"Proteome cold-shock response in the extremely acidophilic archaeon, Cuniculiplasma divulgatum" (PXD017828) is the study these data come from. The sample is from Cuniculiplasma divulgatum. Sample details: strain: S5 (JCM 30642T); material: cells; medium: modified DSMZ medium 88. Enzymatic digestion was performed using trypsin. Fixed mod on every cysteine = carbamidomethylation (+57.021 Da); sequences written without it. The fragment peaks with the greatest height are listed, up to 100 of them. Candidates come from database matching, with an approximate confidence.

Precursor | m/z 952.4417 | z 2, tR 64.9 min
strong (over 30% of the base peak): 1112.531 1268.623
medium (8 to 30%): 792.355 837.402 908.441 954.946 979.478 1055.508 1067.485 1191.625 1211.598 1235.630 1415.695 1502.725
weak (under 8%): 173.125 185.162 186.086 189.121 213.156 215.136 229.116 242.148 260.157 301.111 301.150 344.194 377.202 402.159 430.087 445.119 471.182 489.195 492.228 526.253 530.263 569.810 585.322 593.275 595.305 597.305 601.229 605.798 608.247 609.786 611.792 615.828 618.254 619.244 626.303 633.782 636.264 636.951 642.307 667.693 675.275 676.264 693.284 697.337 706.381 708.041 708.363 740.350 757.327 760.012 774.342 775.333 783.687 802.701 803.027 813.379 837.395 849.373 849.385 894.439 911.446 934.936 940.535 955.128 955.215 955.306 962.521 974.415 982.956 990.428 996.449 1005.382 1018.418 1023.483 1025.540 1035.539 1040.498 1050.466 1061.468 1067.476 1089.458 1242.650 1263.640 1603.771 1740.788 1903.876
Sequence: ANDTSFGVGFAPFTDTEK
ID confidence: 99%
Not ruled out: nothing close
Theoretical neutral mass: 1902.8636 Da | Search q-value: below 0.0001 | From protein: S-adenosylmethionine synthetase (CPM_0006, A0A1N5RYP3) | Neutral mass: 1902.869 Da
Fragment ions: 186.09 -> b2; 301.11 -> b3; 377.20 -> y3; 402.16 -> b4; 471.18 -> b5-H2O; 489.20 -> b5; 492.23 -> y4; 593.28 -> y5; 597.31 -> y11-H2O++; 618.25 -> b6-H2O; 619.24 -> b6-NH3; 626.30 -> y12-NH3++; 636.26 -> b6; 675.28 -> b7-H2O; 676.26 -> b7-NH3; 693.28 -> b7; 740.35 -> y6; 774.34 -> b8-H2O; 775.33 -> b8-NH3; 792.36 -> b8; 837.40 -> y7; 849.37 -> b9; 908.44 -> y8; 996.45 -> b10; 1050.47 -> b11-NH3; 1055.51 -> y9; 1067.48 -> b11; 1112.53 -> y10; 1211.60 -> y11; 1268.62 -> y12; 1415.70 -> y13; 1502.73 -> y14; 1603.77 -> y15; 1903.88 -> precursor